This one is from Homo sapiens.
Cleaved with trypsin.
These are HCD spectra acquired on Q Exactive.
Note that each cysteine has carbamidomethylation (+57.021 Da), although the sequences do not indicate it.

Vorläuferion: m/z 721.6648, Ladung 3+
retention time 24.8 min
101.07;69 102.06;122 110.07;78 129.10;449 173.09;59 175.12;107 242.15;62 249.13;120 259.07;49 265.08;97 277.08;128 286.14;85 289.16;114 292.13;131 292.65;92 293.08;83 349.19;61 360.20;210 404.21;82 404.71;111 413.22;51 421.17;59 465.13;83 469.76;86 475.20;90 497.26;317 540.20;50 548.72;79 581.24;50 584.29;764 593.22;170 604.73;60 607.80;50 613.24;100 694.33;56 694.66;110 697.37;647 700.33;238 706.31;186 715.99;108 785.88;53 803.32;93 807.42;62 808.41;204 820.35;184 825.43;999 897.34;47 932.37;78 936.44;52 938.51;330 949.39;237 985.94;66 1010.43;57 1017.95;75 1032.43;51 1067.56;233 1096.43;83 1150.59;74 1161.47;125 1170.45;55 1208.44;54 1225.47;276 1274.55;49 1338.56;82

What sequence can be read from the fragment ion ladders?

Precursor (3+) at m/z 721.6648: neutral mass 2161.973 Da.

In the y series, reading runs from the C-terminus and begins at water plus a proton (19.018):
y1 175.12: +156.10 = R
y2 289.16: +114.04 = N
y3 360.20: +71.04 = A
y4 497.26: +137.06 = H
y5 584.29: +87.03 = S
y6 697.37: +113.08 = L/I
y7 825.43: +128.06 = Q
y8 938.51: +113.08 = L/I
y9 1067.56: +129.05 = E
Interval from the last y ion to the full peptide (MH+): 1095.42 = a gap (residues unknown)

The b ions, taken from the N-terminus, build up from a proton (1.007):
b2 292.13: +291.12 = tentatively Q + Y, order unknown
b3 421.17: +129.04 = E
b5 593.22: +172.05 = tentatively D + G, order unknown
b6 706.31: +113.09 = L/I
b7 820.35: +114.04 = N
b8 949.39: +129.04 = E
b9 1096.43: +147.04 = M(+15.99)
b10 1225.47: +129.04 = E
b11 1338.56: +113.09 = L/I

Partial sequence: [291.12 Da]E[172.05 Da]LNEM(ox)ELQLSHANR. Each L may be isoleucine.

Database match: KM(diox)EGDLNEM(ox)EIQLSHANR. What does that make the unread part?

Gap 291.12 -> KM(diox) (291.125)
Gap 172.05 -> GD (172.048)
The peptide's calculated mass is 2161.973 Da.

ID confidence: good, 90%
Peak identities:
m/z 101.07: Imm-Q
m/z 102.06: Imm-E
m/z 110.07: Imm-H
m/z 175.12: y1+
m/z 242.15: IQ internal
m/z 249.13: y4++
m/z 259.07: EM(ox)-H2O internal
m/z 265.08: M(diox)E-CO internal
m/z 277.08: EM(ox) internal
m/z 286.14: GDL internal
m/z 289.16: y2+
m/z 292.13: b2+
m/z 292.65: y5++
m/z 293.08: M(diox)E internal
m/z 349.19: y6++
m/z 360.20: y3+
m/z 404.21: y7-H2O++
m/z 404.71: y7-NH3++
m/z 413.22: y7++
m/z 421.17: b3+
m/z 465.13: M(diox)EGD internal
m/z 469.76: y8++
m/z 475.20: b8++
m/z 497.26: y4+
m/z 540.20: b9-NH3++
m/z 548.72: b9++
m/z 584.29: y5+
m/z 593.22: b5+
m/z 604.73: b10-NH3++
m/z 607.80: y10++
m/z 613.24: b10++
m/z 697.37: y6+
m/z 700.33: prec-CH4SO+++
m/z 706.31: b6+
m/z 715.99: prec-NH3+++
m/z 785.88: y13++
m/z 803.32: b7-NH3+
m/z 807.42: y7-H2O+
m/z 808.41: y7-NH3+
m/z 820.35: b7+
m/z 825.43: y7+
m/z 932.37: b8-NH3+
m/z 938.51: y8+
m/z 949.39: b8+
m/z 985.94: y17-CH4SO++
m/z 1017.95: y17++
m/z 1032.43: b9-CH4SO+
m/z 1067.56: y9+
m/z 1096.43: b9+
m/z 1150.59: y10-CH4SO+
m/z 1161.47: b10-CH4SO+
m/z 1208.44: b10-NH3+
m/z 1225.47: b10+
m/z 1274.55: b11-CH4SO+
m/z 1338.56: b11+